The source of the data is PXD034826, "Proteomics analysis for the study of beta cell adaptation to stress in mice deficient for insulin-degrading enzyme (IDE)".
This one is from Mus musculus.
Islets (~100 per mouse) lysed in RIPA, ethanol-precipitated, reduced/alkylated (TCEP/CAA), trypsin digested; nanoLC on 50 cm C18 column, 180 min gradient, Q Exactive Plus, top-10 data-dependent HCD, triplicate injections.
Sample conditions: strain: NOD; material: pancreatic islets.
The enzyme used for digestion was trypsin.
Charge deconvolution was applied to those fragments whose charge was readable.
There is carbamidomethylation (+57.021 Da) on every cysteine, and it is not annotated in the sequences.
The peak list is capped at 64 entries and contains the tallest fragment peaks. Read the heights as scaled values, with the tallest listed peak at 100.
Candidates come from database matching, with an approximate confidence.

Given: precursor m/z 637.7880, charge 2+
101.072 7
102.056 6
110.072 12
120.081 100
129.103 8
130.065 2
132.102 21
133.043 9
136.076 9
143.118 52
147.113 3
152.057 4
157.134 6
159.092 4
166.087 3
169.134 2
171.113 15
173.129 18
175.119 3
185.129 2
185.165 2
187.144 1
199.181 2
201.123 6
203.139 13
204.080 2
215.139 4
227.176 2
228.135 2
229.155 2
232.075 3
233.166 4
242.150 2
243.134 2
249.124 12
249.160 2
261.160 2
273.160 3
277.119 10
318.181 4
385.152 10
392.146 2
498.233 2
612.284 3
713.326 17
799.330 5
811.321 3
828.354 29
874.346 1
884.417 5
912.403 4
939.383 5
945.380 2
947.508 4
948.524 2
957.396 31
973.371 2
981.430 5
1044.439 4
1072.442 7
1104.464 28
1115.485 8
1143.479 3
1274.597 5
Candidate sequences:
- FTNM(+15.99)MMKGGNK - 40%
- FTNMM(+15.99)MKGGNK - 35%
- FTNMMM(+15.99)KGGNK - 20%
The doubt is over which residue is modified.
Protein: Small ribosomal subunit protein uS7m (Mrps7, Q80X85)
Residues: 94-104
Assigned peaks (best match): 120.08 [immonium F]; 129.10 [y1-H2O+]; 147.11 [y1+]; 249.12 [b2+]; 261.16 [y2+]; 318.18 [y3+]; 912.40 [y8+]; 939.38 [b8-H2O+]; 957.40 [b8+]